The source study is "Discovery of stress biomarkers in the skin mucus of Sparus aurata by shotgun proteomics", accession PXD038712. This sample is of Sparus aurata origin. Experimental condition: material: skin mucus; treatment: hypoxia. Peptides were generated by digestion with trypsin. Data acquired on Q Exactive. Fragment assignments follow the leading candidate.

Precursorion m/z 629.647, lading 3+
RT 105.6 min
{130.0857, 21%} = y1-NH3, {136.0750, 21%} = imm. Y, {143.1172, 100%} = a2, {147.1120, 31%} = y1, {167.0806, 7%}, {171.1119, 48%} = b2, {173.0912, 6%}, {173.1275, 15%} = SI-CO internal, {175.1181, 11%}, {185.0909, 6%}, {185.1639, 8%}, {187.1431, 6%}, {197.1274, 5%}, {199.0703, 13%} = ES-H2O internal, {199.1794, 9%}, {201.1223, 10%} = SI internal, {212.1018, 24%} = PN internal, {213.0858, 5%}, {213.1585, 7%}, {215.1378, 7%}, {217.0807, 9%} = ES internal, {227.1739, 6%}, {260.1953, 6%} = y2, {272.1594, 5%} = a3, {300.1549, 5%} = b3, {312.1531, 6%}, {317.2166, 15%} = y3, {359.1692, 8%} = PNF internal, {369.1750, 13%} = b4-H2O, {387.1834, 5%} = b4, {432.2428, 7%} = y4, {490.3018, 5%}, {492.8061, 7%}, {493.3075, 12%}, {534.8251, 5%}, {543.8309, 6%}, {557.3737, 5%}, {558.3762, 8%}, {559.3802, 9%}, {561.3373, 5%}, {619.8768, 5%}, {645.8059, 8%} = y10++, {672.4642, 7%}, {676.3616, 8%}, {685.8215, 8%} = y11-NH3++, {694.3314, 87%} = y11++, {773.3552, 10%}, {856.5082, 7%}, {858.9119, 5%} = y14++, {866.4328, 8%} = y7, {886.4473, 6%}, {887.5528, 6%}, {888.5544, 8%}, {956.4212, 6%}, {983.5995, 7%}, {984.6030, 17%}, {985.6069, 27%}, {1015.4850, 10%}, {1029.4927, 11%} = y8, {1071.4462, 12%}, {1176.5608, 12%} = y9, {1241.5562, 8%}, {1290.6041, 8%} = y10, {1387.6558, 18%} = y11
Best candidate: GLESIPNFYYRDDGLK (prob. 99%)
Mods: none
Formula: C86H127N21O27
Calculated monoisotopic mass: 1885.9210 Da
Share of listed intensity explained: 64%
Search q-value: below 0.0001
Neutral mass: 1885.919 Da
Order not shown by the fragments: G1-L2, Y10-D12